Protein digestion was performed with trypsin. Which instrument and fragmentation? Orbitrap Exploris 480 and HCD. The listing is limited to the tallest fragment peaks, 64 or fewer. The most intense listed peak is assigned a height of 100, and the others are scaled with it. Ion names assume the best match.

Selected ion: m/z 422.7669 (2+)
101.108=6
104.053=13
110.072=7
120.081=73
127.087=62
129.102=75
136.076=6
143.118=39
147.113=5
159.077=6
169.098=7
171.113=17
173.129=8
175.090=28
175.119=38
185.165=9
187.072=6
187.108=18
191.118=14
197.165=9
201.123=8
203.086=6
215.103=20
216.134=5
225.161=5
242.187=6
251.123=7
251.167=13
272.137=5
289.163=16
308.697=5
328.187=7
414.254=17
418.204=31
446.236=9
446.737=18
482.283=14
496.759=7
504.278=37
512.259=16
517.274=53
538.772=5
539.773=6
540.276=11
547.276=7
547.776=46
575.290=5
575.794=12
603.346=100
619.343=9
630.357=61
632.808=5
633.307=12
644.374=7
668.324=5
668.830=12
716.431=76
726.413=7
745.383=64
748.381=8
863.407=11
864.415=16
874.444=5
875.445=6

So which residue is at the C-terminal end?
R, arginine.

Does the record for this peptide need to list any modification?
No modifications to list.

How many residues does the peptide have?
The peptide has 7 residues.

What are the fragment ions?
| m/z | ion |
|---|---|
| 603.346 | y5 |
| 716.431 | y6 |
| 175.119 | y1 |
| 504.278 | y4 |
| 414.254 | precursor-NH3++ |
| 101.108 | a1 |
| 242.187 | b2 |
| 225.161 | b2-NH3 |

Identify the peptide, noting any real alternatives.
KLVSLER (good)
Likely co-fragmented peptide: AMFADASKDEHGHLR (4+), giving b2 203.086, y4 482.283, y5 619.343, y6 748.381, y7 863.407